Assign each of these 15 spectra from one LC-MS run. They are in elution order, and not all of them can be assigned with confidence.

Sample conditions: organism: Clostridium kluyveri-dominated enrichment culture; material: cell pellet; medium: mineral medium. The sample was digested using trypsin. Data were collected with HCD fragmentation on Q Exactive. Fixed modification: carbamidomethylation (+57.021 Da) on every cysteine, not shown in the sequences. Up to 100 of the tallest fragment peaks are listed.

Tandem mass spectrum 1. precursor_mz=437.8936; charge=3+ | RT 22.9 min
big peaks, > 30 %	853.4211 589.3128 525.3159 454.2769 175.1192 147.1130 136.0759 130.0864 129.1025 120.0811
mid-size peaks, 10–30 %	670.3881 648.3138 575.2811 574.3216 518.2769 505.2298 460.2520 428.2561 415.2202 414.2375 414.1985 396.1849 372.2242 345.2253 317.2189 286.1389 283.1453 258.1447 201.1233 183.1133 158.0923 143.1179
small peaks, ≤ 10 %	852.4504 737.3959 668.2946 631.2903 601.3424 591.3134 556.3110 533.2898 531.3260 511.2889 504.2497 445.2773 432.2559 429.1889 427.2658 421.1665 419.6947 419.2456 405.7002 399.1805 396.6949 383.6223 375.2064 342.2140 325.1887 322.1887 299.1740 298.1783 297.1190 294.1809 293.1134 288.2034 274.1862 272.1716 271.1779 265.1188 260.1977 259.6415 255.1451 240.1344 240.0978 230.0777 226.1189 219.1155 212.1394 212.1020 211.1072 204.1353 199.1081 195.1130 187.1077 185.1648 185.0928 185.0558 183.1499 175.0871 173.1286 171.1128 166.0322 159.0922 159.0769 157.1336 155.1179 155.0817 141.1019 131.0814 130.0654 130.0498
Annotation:
147.1130	y_1 +K
260.1977	y_2 +L
317.2189	y_3 +G
445.2773	y_4 +Q
574.3216	y_5 +E
375.2064	b_3 +KM(ox)V
504.2497	b_4 +E
575.2811	b_5 +A
129.1025	y_1-H2O
130.0864	y_1-NH3
427.2658	y_4-H2O
556.3110	y_5-H2O
212.1394	b_2-CH4SO
511.2889	b_5-CH4SO
299.1740	int(QGL)
136.0759	imm(Y)
Peptide candidates:
- KM(ox)VEAYEQGLK	very high

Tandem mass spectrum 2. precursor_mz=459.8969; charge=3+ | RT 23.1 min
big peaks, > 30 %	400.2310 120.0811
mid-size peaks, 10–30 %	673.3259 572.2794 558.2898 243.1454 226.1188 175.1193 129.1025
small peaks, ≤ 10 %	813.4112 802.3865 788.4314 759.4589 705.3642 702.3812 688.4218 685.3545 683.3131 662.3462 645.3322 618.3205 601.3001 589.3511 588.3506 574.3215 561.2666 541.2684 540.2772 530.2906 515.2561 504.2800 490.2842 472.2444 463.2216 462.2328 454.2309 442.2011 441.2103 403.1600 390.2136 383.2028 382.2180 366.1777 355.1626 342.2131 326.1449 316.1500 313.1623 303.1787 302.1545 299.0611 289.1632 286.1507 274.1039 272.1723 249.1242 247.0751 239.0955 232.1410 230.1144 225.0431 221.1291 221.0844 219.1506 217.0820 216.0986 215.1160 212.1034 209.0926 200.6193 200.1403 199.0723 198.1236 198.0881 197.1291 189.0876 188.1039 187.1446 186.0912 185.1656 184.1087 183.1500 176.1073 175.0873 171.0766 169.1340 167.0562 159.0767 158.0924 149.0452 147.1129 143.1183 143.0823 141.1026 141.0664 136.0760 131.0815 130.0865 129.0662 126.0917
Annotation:
175.1193	y_1 +R
303.1787	y_2 +Q
400.2310	y_3 +P
200.6193	y_3++
515.2561	y_4 +D
572.2794	y_5 +G
673.3259	y_6 +T
243.1454	b_2 +NK
230.1144	b_4++ +TD
558.2898	b_5 +V
705.3642	b_6 +F
158.0924	y_1-NH3
286.1507	y_2-NH3
382.2180	y_3-H2O
383.2028	y_3-NH3
249.1242	y_4-H2O++
802.3865	y_7-H2O
226.1188	b_2-NH3
441.2103	b_4-H2O
540.2772	b_5-H2O
541.2684	b_5-NH3
530.2906	a_5
131.0815	int(TG-CO)
141.0664	int(TG-H2O)
159.0767	int(TG)
189.0876	int(TD-CO)
199.0723	int(TD-H2O)
217.0820	int(TD)
274.1039	int(TGD)
316.1500	int(TDV)
463.2216	int(TDVF)
120.0811	imm(F)
Peptide candidates:
- NKTDVFTGDPQR	very high

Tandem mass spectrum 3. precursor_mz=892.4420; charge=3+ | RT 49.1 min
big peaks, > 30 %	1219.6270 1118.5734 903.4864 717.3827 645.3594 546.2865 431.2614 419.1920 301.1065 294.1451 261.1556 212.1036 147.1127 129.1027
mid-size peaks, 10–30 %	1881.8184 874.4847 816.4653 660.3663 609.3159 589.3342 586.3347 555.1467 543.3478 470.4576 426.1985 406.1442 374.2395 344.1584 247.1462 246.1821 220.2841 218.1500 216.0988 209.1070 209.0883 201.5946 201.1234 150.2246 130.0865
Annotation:
147.1127	y_1 +K
246.1821	y_2 +V
374.2395	y_3 +Q
589.3342	y_5 +SQ
660.3663	y_6 +A
717.3827	y_7 +G
816.4653	y_8 +V
903.4864	y_9 +S
1118.5734	y_11 +SQ
1219.6270	y_12 +T
212.1036	b_2 +NP
426.1985	b_4 +VD
129.1027	y_1-H2O
130.0865	y_1-NH3
294.1451	b_3-NH3
216.0988	int(GAS)
344.1584	int(SQQ)
Peptide candidates:
- NPVDTSDKSQDGIVTSQSVGASQQVK	high

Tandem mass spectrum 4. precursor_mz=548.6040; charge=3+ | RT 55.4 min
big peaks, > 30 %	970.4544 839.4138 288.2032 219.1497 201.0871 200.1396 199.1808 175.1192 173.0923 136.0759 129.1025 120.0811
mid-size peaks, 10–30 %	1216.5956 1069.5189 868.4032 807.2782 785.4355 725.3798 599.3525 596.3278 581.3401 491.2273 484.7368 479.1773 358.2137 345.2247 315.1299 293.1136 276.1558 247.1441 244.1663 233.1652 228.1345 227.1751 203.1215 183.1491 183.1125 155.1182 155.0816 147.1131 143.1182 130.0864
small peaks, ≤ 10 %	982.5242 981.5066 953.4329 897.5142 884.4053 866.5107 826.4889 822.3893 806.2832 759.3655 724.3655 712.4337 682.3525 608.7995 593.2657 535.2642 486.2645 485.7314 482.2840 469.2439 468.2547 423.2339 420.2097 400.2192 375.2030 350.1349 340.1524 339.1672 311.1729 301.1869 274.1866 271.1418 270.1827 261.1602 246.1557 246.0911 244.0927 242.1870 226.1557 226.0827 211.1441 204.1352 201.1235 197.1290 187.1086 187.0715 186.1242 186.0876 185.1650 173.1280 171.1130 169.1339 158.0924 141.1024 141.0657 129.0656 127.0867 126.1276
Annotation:
175.1192	y_1 +R
274.1866	y_2 +V
345.2247	y_3 +A
482.2840	y_4 +H
596.3278	y_5 +N
839.4138	y_7 +NE
420.2097	y_7++
970.4544	y_8 +M
485.7314	y_8++
1069.5189	y_9 +V
535.2642	y_9++
1216.5956	y_10 +F
608.7995	y_10++
201.0871	b_2 +AE
315.1299	b_3 +N
158.0924	y_1-NH3
822.3893	y_7-NH3
953.4329	y_8-NH3
173.0923	a_2
375.2030	int(NIF)
120.0811	imm(F)
Peptide candidates:
- AENIFVMNENHAVR	very high
Probable co-eluting peptide: GIKDCTAANLLQGGPK/3 at m/z 548.29, with y_1 147.1131, b_2 171.1130, y_2 244.1663, y_3 301.1869, y_5 486.2645, y_6 599.3525, y_7 712.4337, y_9 897.5142

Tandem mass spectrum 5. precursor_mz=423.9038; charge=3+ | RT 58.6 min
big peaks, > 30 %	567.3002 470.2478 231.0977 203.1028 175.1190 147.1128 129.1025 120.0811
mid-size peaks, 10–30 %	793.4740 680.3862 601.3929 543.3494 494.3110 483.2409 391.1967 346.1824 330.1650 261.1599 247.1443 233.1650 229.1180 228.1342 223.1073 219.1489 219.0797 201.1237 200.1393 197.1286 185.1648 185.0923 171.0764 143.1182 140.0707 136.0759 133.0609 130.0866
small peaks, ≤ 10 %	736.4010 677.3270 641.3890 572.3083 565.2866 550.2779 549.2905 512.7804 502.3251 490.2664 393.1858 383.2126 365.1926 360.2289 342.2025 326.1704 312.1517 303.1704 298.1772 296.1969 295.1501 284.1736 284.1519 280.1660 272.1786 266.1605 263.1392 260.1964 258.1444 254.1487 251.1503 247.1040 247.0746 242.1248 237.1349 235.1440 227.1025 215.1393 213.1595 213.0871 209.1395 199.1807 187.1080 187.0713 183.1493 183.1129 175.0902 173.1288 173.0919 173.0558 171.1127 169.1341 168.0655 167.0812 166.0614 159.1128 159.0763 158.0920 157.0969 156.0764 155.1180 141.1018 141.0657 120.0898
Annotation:
175.1190	y_1 +R
383.2126	y_3 +AH
470.2478	y_4 +S
567.3002	y_5 +P
284.1519	y_5++
680.3862	y_6 +L
793.4740	y_7 +L
231.0977	b_2 +TE
330.1650	b_3 +V
158.0920	y_1-NH3
295.1501	y_2-NH3
549.2905	y_5-H2O
550.2779	y_5-NH3
213.0871	b_2-H2O
312.1517	b_3-H2O
572.3083	b_5-H2O
203.1028	a_2
280.1660	int(LPS-H2O)
298.1772	int(LPS)
360.2289	int(VFL)
393.1858	int(PSAH)
120.0811	imm(F)
Peptide candidates:
- TEVFLLPSAHR	very high

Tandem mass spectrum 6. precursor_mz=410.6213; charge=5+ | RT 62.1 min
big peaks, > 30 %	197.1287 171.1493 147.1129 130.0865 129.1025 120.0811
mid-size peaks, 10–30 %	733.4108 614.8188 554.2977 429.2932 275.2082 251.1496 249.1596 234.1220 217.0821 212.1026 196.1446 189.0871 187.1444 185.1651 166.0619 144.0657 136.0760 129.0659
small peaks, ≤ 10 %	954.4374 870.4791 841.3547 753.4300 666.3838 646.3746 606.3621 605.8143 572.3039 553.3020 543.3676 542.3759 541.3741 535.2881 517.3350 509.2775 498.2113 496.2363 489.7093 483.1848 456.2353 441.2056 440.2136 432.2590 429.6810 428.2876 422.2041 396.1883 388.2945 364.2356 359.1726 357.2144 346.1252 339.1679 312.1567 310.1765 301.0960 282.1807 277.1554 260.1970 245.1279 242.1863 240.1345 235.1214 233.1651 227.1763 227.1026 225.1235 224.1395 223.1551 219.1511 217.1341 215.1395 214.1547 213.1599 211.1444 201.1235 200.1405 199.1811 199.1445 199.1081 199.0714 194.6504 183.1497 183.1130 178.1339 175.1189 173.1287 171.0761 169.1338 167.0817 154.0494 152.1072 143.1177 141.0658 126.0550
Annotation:
147.1129	y_1 +K
275.2082	y_2 +K
388.2945	y_3 +L
194.6504	y_3++
517.3350	y_4 +E
646.3746	y_5 +E
733.4108	y_6 +S
870.4791	y_7 +H
509.2775	y_8++ +F
614.8188	y_10++ +PN
129.1025	y_1-H2O
130.0865	y_1-NH3
605.8143	y_10-H2O++
224.1395	b_2-H2O
225.1235	b_2-NH3
339.1679	b_3-H2O
440.2136	b_4-H2O
441.2056	b_4-NH3
553.3020	b_5-H2O
666.3838	b_6-H2O
214.1547	a_2
346.1252	int(SEE)
359.1726	int(PNF)
364.2356	int(LLH)
483.1848	int(HSEE)
120.0811	imm(F)
Peptide candidates:
- QLDTLLHPNFHSEELKK	very high

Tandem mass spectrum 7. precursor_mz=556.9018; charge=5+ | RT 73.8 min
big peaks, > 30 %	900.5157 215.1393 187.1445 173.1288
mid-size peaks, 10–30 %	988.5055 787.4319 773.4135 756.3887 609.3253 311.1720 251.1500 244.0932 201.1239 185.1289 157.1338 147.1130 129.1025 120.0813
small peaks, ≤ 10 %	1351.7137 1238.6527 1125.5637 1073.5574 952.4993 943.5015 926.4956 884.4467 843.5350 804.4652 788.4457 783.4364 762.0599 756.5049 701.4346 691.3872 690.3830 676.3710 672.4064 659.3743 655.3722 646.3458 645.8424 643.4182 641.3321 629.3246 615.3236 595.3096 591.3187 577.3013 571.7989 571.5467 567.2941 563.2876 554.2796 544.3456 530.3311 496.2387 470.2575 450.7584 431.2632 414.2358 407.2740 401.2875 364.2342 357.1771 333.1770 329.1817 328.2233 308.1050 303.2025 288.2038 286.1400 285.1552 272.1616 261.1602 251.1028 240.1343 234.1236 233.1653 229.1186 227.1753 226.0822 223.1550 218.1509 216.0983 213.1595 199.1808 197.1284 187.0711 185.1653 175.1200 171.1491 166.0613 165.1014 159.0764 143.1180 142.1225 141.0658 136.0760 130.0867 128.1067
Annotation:
175.1200	y_1 +R
288.2038	y_2 +I
401.2875	y_3 +I
530.3311	y_4 +E
659.3743	y_5 +E
773.4135	y_6 +N
988.5055	y_8 +SQ
1125.5637	y_9 +H
563.2876	y_9++
1238.6527	y_10 +I
676.3710	y_11++ +I
783.4364	y_13++ +TL
952.4993	y_17++
1073.5574	y_19++ +NQ
201.1239	b_2 +SL
272.1616	b_3 +A
756.3887	y_6-NH3
884.4467	y_7-NH3
554.2796	y_9-H2O++
943.5015	y_17-H2O++
173.1288	a_2
328.2233	int(TLI)
364.2342	int(LLH)
Peptide candidates:
- SLALLHNQGSGHTLIIHSQNEEIIR	very high

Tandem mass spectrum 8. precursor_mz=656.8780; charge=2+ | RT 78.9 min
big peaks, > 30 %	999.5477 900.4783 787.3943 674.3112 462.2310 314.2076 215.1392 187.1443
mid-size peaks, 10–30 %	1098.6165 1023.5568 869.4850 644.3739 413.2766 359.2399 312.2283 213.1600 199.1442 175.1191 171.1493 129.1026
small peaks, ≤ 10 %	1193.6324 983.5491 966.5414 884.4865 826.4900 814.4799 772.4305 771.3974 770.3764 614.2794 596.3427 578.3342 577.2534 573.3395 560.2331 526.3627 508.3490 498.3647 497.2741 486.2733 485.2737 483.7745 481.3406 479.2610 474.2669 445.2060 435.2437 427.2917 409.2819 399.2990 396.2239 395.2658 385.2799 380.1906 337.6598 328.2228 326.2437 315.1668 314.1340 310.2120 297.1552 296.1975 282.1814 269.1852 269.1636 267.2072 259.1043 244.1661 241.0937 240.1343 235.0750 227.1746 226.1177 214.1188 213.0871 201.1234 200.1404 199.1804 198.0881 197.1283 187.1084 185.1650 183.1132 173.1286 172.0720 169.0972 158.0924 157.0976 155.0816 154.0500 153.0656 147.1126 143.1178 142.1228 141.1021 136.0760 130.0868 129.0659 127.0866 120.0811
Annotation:
175.1191	y_1 +R
462.2310	y_4 +TGE
577.2534	y_5 +D
674.3112	y_6 +P
337.6598	y_6++
787.3943	y_7 +L
900.4783	y_8 +I
999.5477	y_9 +V
1098.6165	y_10 +V
215.1392	b_2 +TI
314.2076	b_3 +V
413.2766	b_4 +V
526.3627	b_5 +I
158.0924	y_1-NH3
445.2060	y_4-NH3
560.2331	y_5-NH3
197.1283	b_2-H2O
296.1975	b_3-H2O
395.2658	b_4-H2O
508.3490	b_5-H2O
187.1443	a_2
385.2799	a_4
498.3647	a_5
171.1493	int(VV-CO)
185.1650	int(IV-CO)
199.1442	int(VV)
199.1804	int(IL-CO)
213.0871	int(PD)
213.1600	int(IV)
227.1746	int(IL)
312.2283	int(IVV)
314.1340	int(PDT)
326.2437	int(VIL)
Peptide candidates:
- TIVVILPDTGER	very high
Probable co-eluting peptide: VGGTVTVVSM(ox)GPPQAVDALR/3 at m/z 657.35, with b_2 157.0976, b_3 214.1188, b_4 315.1668, y_3 359.2399, y_4 474.2669, y_5 573.3395, y_6 644.3739, y_7 772.4305, y_8 869.4850, y_9 966.5414, y_10 1023.5568

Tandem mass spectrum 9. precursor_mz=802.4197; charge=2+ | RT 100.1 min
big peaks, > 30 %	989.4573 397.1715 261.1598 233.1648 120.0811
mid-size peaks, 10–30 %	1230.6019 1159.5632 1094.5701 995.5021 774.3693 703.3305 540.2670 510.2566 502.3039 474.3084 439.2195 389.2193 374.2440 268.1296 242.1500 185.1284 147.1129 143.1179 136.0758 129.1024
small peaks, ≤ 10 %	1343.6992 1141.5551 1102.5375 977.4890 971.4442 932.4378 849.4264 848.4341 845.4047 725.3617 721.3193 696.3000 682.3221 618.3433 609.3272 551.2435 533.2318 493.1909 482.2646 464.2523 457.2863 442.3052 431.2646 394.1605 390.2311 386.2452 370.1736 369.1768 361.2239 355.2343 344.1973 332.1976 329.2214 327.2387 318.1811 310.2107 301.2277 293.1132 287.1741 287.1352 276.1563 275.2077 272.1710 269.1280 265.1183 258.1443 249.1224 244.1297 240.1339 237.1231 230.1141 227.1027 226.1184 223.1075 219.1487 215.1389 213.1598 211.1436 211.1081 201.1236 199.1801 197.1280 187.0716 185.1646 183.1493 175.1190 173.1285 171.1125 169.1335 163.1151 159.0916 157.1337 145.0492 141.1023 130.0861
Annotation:
147.1129	y_1 +K
276.1563	y_2 +E
439.2195	y_3 +Y
540.2670	y_4 +T
703.3305	y_5 +Y
774.3693	y_6 +A
845.4047	y_7 +A
932.4378	y_8 +S
989.4573	y_9 +G
1102.5375	y_10 +I
1159.5632	y_11 +G
1230.6019	y_12 +A
261.1598	b_2 +LF
374.2440	b_3 +L
502.3039	b_5 +AG
129.1024	y_1-H2O
130.0861	y_1-NH3
258.1443	y_2-H2O
971.4442	y_9-H2O
1141.5551	y_11-H2O
233.1648	a_2
474.3084	a_5
143.1179	int(GI-CO)
157.1337	int(LA-CO)
171.1125	int(GI)
185.1284	int(LA)
230.1141	int(SAA)
237.1231	int(YT-CO)
242.1500	int(LAG)
265.1183	int(YT)
287.1352	int(GSAA)
293.1132	int(YE)
332.1976	int(FLA)
355.2343	int(LAGI)
389.2193	int(FLAG)
394.1605	int(TYE)
120.0811	imm(F)
136.0758	imm(Y)
Peptide candidates:
- LFLAGIGSAAYTYEK	very high

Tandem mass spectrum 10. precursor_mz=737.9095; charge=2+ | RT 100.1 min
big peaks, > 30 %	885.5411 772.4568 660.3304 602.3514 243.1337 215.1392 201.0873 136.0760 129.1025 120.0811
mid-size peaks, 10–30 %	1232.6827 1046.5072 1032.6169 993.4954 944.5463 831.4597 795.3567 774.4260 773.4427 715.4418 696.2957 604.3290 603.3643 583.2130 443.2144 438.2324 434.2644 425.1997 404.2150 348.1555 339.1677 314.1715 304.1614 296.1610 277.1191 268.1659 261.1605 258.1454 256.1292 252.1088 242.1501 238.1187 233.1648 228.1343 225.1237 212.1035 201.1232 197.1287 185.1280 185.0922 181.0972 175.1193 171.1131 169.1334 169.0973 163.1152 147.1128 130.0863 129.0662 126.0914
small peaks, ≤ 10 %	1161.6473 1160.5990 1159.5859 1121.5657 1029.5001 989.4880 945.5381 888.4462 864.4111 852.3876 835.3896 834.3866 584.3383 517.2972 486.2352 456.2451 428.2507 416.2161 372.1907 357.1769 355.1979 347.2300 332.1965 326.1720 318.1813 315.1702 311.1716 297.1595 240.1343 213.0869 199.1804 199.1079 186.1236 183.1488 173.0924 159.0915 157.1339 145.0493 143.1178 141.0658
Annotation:
147.1128	y_1 +K
347.2300	y_3 +TV
434.2644	y_4 +S
602.3514	y_6 +PA
715.4418	y_7 +L
772.4568	y_8 +G
885.5411	y_9 +L
1032.6169	y_10 +F
1161.6473	y_11 +E
1232.6827	y_12 +A
243.1337	b_2 +EI
314.1715	b_3 +A
443.2144	b_4 +E
129.1025	y_1-H2O
130.0863	y_1-NH3
584.3383	y_6-H2O
225.1237	b_2-H2O
296.1610	b_3-H2O
425.1997	b_4-H2O
215.1392	a_2
238.1187	int(PAS-H2O)
256.1292	int(PAS)
268.1659	int(GLP)
318.1813	int(FLG)
348.1555	int(AEF)
357.1769	int(PAST)
456.2451	int(PASTV)
120.0811	imm(F)
Peptide candidates:
- EIAEFLGLPASTVK	very high

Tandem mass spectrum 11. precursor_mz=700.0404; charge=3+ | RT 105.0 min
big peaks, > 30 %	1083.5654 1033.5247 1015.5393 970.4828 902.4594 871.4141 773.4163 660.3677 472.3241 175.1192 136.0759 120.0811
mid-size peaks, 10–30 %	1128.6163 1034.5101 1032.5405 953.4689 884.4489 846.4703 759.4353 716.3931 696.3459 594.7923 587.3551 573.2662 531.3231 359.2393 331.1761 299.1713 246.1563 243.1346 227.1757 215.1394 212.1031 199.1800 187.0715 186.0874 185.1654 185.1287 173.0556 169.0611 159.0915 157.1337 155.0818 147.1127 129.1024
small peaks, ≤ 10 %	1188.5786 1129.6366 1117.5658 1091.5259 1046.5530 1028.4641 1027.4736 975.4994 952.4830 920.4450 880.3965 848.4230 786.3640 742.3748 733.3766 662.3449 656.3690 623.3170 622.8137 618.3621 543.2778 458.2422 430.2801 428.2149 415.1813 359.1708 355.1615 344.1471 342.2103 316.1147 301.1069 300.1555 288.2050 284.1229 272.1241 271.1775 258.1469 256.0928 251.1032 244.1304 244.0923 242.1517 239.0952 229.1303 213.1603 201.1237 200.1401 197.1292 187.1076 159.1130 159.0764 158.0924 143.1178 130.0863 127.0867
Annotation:
175.1192	y_1 +R
246.1563	y_2 +A
359.2393	y_3 +L
472.3241	y_4 +L
587.3551	y_5 +D
716.3931	y_6 +E
773.4163	y_7 +G
902.4594	y_8 +E
1015.5393	y_9 +I
1128.6163	y_10 +I
185.1287	b_2 +AL
299.1713	b_3 +N
428.2149	b_4 +E
742.3748	b_7 +KGE
871.4141	b_8 +E
970.4828	b_9 +V
1083.5654	b_10 +I
158.0924	y_1-NH3
229.1303	y_2-NH3
342.2103	y_3-NH3
884.4489	y_8-H2O
952.4830	b_9-H2O
157.1337	a_2
271.1775	a_3
159.0764	int(GE-CO)
169.0611	int(GE-H2O)
185.1654	int(VI-CO)
187.0715	int(GE)
199.1800	int(II-CO)
213.1603	int(VI)
215.1394	int(IE-CO)
227.1757	int(II)
243.1346	int(IE)
244.0923	int(NE)
258.1469	int(EK)
300.1555	int(IEG)
316.1147	int(GEE)
415.1813	int(GEEV)
Peptide candidates:
- ALNEKGEEVIIEGEDLLAR	very high

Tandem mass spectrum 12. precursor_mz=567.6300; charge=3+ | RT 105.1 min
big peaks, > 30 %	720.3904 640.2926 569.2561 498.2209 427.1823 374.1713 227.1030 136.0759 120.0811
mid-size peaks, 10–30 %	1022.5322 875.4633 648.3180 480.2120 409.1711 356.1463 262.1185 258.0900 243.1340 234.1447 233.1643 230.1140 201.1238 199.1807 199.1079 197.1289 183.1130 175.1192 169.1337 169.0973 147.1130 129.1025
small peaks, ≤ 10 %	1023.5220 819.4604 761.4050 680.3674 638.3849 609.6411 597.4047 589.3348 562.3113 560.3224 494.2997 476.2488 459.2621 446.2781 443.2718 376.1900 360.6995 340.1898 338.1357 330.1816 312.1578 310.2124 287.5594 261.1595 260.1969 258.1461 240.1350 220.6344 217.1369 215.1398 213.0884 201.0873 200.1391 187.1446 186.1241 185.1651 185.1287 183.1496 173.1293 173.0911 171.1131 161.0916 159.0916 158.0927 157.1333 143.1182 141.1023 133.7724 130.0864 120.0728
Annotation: none made
Peptide candidates: unidentified

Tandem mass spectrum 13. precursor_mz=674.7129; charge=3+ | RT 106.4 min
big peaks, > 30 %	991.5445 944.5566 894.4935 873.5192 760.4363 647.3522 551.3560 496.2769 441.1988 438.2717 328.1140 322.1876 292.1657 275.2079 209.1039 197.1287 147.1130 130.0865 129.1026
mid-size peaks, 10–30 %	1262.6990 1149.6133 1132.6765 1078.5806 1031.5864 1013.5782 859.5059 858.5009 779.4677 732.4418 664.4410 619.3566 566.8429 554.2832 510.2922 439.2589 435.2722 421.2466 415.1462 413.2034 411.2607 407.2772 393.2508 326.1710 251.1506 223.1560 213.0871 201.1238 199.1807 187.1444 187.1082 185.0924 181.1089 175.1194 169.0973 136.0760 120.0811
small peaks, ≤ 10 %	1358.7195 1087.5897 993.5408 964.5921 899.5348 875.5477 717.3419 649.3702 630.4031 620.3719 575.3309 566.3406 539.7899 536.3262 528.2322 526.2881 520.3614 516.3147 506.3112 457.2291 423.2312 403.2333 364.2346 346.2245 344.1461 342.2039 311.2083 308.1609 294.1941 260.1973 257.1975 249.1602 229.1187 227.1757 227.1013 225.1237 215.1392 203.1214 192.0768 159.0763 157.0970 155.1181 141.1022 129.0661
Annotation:
147.1130	y_1 +K
275.2079	y_2 +K
438.2717	y_3 +Y
551.3560	y_4 +I
664.4410	y_5 +I
779.4677	y_6 +D
894.4935	y_7 +D
991.5445	y_8 +P
496.2769	y_8++
1078.5806	y_9 +S
539.7899	y_9++
1149.6133	y_10 +A
1262.6990	y_11 +I
225.1237	b_2 +(pyro)-QI
326.1710	b_3 +T
439.2589	b_4 +I
510.2922	b_5 +A
647.3522	b_6 +H
760.4363	b_7 +I
873.5192	b_8 +I
944.5566	b_9 +A
1031.5864	b_10 +S
129.1026	y_1-H2O
130.0865	y_1-NH3
257.1975	y_2-H2O
308.1609	b_3-H2O
421.2466	b_4-H2O
1013.5782	b_10-H2O
197.1287	a_2
411.2607	a_4
619.3566	a_6
732.4418	a_7
157.0970	int(SP-CO)
159.0763	int(AS)
181.1089	int(AH-CO)
185.0924	int(SP)
187.1444	int(IT-CO)
199.1807	int(II-CO)
201.1238	int(DI-CO)
209.1039	int(AH)
213.0871	int(PD)
215.1392	int(IT)
223.1560	int(HI-CO)
227.1757	int(II)
229.1187	int(DI)
251.1506	int(HI)
292.1657	int(YK)
322.1876	int(IAH)
328.1140	int(PDD)
342.2039	int(DII)
344.1461	int(DDI)
364.2346	int(HII)
415.1462	int(SPDD)
435.2722	int(IAHI)
441.1988	int(PDDI)
457.2291	int(DDII)
554.2832	int(PDDII)
717.3419	int(PDDIIY)
136.0760	imm(Y)
Peptide candidates:
- (pyro)-QITIAHIIASPDDIIYKK	very high

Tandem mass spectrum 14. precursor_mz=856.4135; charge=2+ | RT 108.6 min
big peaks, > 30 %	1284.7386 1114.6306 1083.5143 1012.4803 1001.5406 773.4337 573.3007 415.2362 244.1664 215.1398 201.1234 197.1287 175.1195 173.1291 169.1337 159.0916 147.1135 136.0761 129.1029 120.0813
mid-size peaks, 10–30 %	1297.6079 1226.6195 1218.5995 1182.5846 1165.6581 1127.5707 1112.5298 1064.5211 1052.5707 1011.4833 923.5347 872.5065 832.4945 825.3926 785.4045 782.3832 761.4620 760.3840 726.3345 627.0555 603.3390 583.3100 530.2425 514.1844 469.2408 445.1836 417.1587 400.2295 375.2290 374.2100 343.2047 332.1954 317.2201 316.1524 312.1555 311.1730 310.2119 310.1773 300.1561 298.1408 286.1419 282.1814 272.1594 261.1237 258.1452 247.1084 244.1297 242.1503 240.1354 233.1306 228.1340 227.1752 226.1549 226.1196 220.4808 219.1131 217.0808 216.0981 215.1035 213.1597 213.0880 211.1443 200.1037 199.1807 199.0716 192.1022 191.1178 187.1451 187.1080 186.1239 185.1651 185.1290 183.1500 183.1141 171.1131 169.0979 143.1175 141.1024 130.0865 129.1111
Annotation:
175.1195	y_1 +R
782.3832	y_6
1012.4803	y_8 +TE
1083.5143	y_9 +A
1182.5846	y_10 +V
1297.6079	y_11 +D
201.1234	b_2 +IS
316.1524	b_3 +D
530.2425	b_5 +VD
183.1141	b_2-H2O
298.1408	b_3-H2O
173.1291	a_2
272.1594	int(VAT)
286.1419	int(DVA)
417.1587	int(SDVD)
120.0813	imm(F)
Peptide candidates:
- ISDVDVATEMTEFVR	very high

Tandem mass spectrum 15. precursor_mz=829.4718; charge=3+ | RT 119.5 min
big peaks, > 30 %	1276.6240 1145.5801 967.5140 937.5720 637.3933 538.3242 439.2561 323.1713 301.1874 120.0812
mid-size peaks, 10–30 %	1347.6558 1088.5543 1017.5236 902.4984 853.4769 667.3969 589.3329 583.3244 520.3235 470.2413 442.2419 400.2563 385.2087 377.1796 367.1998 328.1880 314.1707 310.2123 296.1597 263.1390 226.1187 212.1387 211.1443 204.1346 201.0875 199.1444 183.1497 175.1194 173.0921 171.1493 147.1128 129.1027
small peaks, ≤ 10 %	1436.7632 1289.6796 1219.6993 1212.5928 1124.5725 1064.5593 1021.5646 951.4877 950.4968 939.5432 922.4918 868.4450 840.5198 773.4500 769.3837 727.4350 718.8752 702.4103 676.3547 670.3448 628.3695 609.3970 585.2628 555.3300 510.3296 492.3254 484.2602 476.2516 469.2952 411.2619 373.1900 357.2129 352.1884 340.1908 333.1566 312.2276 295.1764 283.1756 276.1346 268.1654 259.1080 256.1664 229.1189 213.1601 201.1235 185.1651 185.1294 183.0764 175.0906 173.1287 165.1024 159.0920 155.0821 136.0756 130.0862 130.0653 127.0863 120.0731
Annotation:
147.1128	y_1 +K
204.1346	y_2 +G
301.1874	y_3 +P
400.2563	y_4 +V
628.3695	y_6 +EV
727.4350	y_7 +V
840.5198	y_8 +L
937.5720	y_9 +P
469.2952	y_9++
199.1444	b_2 +VV
312.2276	b_3 +I
520.3235	b_5 +AH
667.3969	b_6 +F
853.4769	b_7 +W
967.5140	b_8 +N
484.2602	b_8++
1064.5593	b_9 +P
1289.6796	b_11 +PQ
1436.7632	b_12 +F
718.8752	b_12++
129.1027	y_1-H2O
130.0862	y_1-NH3
283.1756	y_3-H2O
950.4968	b_8-NH3
171.1493	a_2
310.2123	int(PLV)
323.1713	int(PPQ)
328.1880	int(VEV)
373.1900	int(PQF)
439.2561	int(PLVE)
470.2413	int(PPQF)
538.3242	int(PLVEV)
583.3244	int(PPQFI)
637.3933	int(PLVEVV)
120.0812	imm(F)
159.0920	imm(W)
Peptide candidates:
- VVIAHFWNPPQFIPLVEVVPGK	very high